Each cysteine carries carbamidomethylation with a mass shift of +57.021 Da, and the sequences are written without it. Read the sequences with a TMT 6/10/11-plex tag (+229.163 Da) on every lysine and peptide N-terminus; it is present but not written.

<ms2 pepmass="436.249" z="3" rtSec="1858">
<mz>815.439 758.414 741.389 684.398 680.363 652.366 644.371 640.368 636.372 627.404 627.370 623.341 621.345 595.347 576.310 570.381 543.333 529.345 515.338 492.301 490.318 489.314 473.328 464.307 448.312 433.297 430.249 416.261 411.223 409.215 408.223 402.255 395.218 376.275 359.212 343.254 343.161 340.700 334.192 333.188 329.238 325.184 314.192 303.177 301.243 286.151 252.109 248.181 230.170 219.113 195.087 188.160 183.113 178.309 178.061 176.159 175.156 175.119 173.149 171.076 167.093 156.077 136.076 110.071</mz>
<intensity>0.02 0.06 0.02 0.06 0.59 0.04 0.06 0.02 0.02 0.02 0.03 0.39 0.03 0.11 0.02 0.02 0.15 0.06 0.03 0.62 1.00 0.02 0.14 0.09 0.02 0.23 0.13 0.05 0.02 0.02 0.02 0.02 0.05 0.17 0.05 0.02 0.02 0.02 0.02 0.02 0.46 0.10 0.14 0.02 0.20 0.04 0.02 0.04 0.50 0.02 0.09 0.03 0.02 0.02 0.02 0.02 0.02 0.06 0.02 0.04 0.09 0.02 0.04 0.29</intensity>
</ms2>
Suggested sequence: VYMGHGGK [very high, 99%]
Modified residues: only the fixed ones
Chemical formula: C53[13C]8H97N13[15N]2O14S
Theoretical neutral mass: 1305.7269 Da
Matched intensity: 79%
Cleavages seen: 7 of 7
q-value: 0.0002
Organism: Mus musculus
Matched peaks:
y1 376.275
y2 433.297
y3 490.318
y4++ 314.192
y5 684.398
y6 815.439
y6++ 408.223
b1 329.238
b2 492.301
b3 623.341
b4 680.363
b5++ 409.215
y5-NH3++ 334.192
a1 301.243
a2 464.307
a3 595.347
a4 652.366
precursor-H2O+++ 430.249
internal GH-CO 167.093
internal GH 195.087
internal GHG 252.109
imm(H) 110.071
imm(Y) 136.076
intact tag 230.170

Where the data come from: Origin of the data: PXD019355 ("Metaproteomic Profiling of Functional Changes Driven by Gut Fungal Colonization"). The material is from Mus musculus. The sample: material: jejunal tissue. The enzyme used for digestion was trypsin. Spectra were acquired by HCD fragmentation; the instrument was Orbitrap Fusion Lumos.